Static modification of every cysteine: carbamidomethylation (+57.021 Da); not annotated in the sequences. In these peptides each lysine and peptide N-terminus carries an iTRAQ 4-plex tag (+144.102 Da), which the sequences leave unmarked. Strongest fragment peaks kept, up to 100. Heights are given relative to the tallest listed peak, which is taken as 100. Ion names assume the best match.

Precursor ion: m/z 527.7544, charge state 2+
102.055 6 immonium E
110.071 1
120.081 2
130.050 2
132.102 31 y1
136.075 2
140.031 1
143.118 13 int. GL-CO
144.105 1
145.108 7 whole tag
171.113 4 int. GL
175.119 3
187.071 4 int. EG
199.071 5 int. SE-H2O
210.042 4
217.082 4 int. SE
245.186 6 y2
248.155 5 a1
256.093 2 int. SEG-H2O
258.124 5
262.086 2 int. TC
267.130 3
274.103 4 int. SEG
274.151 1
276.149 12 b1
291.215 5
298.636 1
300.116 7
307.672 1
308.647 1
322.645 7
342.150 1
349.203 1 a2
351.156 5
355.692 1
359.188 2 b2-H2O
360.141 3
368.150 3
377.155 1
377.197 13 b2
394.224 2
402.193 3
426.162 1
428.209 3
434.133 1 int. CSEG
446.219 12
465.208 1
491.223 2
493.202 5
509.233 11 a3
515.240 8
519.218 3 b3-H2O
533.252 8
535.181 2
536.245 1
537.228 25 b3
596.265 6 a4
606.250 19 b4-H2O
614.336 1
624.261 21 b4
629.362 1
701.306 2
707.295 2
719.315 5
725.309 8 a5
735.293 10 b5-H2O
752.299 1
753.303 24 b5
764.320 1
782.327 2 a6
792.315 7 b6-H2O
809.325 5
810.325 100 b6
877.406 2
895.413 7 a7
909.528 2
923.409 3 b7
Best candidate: MTCSEGLL 99%
PTMs: only the fixed ones
Formula: C40[13C]3H75N10[15N]O15S2
Error: -1.3 ppm
Bonds covered: 7 of 7
Taxon: Mus musculus

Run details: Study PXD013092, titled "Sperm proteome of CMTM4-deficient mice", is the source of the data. The sample was taken from Mus musculus. The digestion used trypsin. The data come from Q Exactive.